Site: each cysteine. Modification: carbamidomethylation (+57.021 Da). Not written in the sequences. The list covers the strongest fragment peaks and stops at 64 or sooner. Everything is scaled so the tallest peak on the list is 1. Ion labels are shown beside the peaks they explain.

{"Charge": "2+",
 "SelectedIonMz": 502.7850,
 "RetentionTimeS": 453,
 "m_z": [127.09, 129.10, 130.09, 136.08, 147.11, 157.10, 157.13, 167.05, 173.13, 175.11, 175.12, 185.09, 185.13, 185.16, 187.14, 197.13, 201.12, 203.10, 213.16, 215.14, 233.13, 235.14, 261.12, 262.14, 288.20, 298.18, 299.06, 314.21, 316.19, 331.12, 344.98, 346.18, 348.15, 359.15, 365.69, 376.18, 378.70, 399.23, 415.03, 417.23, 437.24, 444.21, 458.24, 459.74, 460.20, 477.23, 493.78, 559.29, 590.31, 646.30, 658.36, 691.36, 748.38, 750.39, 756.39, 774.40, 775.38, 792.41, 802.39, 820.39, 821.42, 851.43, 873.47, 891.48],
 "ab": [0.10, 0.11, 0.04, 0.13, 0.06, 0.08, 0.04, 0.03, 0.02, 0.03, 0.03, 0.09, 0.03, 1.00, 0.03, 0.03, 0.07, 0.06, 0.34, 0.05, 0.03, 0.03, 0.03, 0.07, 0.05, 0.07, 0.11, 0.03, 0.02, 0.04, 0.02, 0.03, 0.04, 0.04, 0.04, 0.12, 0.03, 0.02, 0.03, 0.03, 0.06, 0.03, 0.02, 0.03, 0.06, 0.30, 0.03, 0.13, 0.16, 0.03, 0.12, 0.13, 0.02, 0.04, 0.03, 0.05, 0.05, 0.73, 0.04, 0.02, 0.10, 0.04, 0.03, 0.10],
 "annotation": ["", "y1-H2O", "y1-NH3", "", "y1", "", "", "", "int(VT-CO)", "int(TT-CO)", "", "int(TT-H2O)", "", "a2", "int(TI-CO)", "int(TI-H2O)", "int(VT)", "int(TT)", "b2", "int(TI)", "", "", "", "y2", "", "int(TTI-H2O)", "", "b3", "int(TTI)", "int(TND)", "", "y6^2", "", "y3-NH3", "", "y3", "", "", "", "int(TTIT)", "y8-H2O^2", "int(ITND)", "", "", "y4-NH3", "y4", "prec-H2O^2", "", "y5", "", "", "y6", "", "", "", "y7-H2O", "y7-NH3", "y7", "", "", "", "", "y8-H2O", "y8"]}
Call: IVTTITNDK
Assignment confidence: high
Mods: none
Elemental formula: C43H77N11O16
Mass error: +0.5 ppm
Intensity explained: 73%
Backbone bonds with an ion: 8 of 8
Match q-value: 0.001
Source protein: Pyruvate dehydrogenase complex subunit homolog DDB_G0271564, mitochondrial (pdhX, Q86AD5)
Taxon: Dictyostelium discoideum
Neutral mass: 1003.555 Da
Residues the ladder does not order: none

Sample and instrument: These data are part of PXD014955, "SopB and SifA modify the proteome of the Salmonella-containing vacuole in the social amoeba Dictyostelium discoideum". The study's record names Dictyostelium discoideum and Salmonella enterica subsp. enterica serovar Typhimurium str. 14028S. Experimental condition: fraction: gel slice 6. Enzyme: trypsin. MS2 spectra: HCD, acquired on Q Exactive.